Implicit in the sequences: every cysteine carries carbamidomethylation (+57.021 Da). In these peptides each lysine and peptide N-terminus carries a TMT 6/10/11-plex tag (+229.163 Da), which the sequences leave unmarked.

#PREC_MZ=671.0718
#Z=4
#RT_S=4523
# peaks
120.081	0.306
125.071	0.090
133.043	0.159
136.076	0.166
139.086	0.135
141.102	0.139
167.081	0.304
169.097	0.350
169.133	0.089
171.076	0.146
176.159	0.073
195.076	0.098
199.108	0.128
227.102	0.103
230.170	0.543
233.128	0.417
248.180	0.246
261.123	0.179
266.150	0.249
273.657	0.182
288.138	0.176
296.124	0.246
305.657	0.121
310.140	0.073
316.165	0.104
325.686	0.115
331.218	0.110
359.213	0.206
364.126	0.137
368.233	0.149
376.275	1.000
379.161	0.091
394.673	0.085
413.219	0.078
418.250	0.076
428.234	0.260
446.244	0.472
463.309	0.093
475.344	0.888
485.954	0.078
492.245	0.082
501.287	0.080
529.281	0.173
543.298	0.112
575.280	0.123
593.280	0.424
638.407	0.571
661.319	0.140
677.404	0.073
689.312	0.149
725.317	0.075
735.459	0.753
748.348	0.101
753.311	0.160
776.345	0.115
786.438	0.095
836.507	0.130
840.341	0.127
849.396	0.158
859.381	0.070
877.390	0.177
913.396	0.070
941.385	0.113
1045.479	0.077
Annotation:
y1	376.275
y2	475.344
y4	735.459
y3	638.407
whole tag	230.170
b2	446.244
b3	593.280
internal PY-CO	233.128
internal PA	169.097
immonium F	120.081
b2-H2O	428.234
b1	359.213
internal PY	261.123
b6-CH4SO	877.390
b3-CH4SO	529.281
immonium Y	136.076
b4	753.311
immonium C(cam)	133.043
y4²⁺	368.233
b4-CH4SO	689.312
internal PA-CO	141.102
internal PVS(+79.97)	364.126
y5	836.507
internal TP	199.108
b5	840.341
b5-CH4SO	776.345
b6	941.385
a1	331.218
internal PAF	316.165
internal PE	227.102
internal PAFP	413.219
b8-CH4SO	1045.479
a2	418.250
a4	725.317
a6	913.396
Peptide matches:
#1 ESM(+15.99)CSTPAFPVS(+79.97)PETPYVK, more likely than not
#2 ESM(+15.99)CST(+79.97)PAFPVSPETPYVK, less likely
The doubt is over which residue is modified.
Protein: Tensin-3 (TNS3, Q68CZ2)
Protein positions: 839-857

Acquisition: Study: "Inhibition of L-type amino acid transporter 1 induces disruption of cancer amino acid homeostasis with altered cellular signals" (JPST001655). Organism: Homo sapiens. Sample details: material: biliary tract cancer cells; strain: KKU-100; time: 30 min; extract: Fe(III)-IMAC phosphopeptide enrichment. The enzyme used for digestion was trypsin. Spectrometer: Q Exactive.